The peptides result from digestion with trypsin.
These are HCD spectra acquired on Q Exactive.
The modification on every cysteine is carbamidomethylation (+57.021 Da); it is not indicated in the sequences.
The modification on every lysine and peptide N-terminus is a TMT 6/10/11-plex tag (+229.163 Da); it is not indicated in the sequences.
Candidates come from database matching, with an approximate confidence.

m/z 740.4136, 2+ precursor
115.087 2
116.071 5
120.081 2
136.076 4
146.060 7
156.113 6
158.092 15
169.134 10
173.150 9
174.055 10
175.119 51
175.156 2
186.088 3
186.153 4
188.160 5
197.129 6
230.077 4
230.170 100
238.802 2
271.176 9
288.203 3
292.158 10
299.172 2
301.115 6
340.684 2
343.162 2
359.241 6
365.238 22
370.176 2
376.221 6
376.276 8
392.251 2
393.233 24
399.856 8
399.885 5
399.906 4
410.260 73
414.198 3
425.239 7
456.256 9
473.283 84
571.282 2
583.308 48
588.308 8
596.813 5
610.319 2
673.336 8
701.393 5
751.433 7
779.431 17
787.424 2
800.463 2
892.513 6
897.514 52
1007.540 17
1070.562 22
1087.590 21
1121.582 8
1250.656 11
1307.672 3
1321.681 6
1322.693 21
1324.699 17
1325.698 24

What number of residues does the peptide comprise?
10 residues in total.

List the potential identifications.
{"YW(kyn)PVLDNALR": 0.90}

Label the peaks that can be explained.
136.076 immonium Y; 158.092 y1-NH3; 169.134 int PV-CO; 175.119 y1; 186.088 int NA; 197.129 int PV; 230.077 int DN; 230.170 intact tag; 271.176 y2-NH3; 288.203 y2; 299.172 int NAL; 301.115 int DNA; 343.162 int LDN; 359.241 y3; 365.238 a1; 393.233 b1; 414.198 int LDNA; 425.239 int PVLD; 456.256 y4-NH3; 473.283 y4; 571.282 y5-NH3; 583.308 b2; 588.308 y5; 610.319 int PVLDNA; 701.393 y6; 751.433 a4; 779.431 b4; 800.463 y7; 892.513 b5; 897.514 y8; 1007.540 b6; 1070.562 y9-NH3; 1087.590 y9; 1121.582 b7